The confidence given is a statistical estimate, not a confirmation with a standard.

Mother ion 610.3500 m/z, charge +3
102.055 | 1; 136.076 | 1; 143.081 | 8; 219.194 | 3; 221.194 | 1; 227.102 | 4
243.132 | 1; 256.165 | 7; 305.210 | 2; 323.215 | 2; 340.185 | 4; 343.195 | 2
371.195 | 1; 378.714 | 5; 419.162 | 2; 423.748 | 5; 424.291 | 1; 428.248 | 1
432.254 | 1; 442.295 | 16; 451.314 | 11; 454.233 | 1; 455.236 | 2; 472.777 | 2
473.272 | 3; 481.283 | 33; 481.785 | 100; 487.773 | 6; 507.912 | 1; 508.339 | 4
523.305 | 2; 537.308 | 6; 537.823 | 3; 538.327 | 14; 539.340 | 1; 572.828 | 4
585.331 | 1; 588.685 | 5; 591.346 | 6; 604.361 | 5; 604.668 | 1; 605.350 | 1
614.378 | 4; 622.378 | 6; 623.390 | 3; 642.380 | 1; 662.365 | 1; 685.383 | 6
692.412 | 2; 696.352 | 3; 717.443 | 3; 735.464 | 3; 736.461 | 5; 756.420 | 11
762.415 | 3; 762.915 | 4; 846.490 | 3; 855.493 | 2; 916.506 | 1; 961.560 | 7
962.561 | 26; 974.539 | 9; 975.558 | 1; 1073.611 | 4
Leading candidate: (itraq8)-EAVLEQVAM(ox)SK(itraq8), probability 0.99
Modified residues: an iTRAQ 8-plex tag on the N-terminus, oxidation on M9 and an iTRAQ 8-plex tag on K11; Backbone bonds with an ion: 7 of 10; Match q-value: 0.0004; Species: Phaeodactylum tricornutum; Neutral mass: 1828.028 Da; Stretches of unproven order: E1-V3, M9-S10
Peak annotations:
- y1, 451.314
- y3, 685.383
- y3++, 343.195
- y4, 756.420
- y4++, 378.714
- y5, 855.493
- y5++, 428.248
- b3, 604.361
- b4, 717.443
- b5, 846.490
- b6, 974.539
- b7, 1073.611
- parent-NH3+++, 604.668
- immonium E, 102.055
- intact tag, 305.210

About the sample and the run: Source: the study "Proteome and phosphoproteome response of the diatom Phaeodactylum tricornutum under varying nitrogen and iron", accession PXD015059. Sample species: Phaeodactylum tricornutum. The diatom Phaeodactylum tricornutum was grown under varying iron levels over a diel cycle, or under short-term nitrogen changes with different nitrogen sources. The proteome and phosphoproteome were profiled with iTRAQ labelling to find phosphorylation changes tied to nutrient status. Sample details: material: cells. Protease: trypsin. The mass spectrometer was LTQ Orbitrap Velos.